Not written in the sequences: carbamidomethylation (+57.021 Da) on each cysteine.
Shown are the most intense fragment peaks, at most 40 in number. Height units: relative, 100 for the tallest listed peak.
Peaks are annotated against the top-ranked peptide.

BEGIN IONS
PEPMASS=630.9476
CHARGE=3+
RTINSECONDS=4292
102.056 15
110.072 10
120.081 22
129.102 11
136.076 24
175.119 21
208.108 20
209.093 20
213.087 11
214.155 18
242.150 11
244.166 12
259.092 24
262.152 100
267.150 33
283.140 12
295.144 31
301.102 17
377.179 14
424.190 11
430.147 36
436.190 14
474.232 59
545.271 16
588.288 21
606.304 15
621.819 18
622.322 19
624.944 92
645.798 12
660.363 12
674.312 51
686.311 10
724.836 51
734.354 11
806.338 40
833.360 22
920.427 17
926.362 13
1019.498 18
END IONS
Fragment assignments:
y2: 262.152
precursor-H2O+++: 624.944
y8++: 474.232
y12++: 674.312
y13++: 724.836
b15-H2O++: 806.338
y15++: 833.360
y10++: 588.288
y1: 175.119
b2-NH3: 209.093
b2-H2O: 208.108
immonium E: 102.056
y3: 377.179
b9-H2O: 926.362
b3: 283.140
y11++: 645.798
Plausible peptides:
1. QPGCTGDLDGRIEDDSR	almost certain, 99%
Elemental formula: C73H119N25O32S
Precursor mass error: +1.9 ppm
Matched intensity: 57%
Backbone bonds with an ion: 10 of 16
Species: Homo sapiens
Precursor neutral mass: 1889.821 Da

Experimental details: Sampled organism(s): Homo sapiens. Sample conditions: material: colorectal tissue, microdissected cells (FFPE); clinical group: adenoma. Cleaved with trypsin. The fragments were produced by HCD.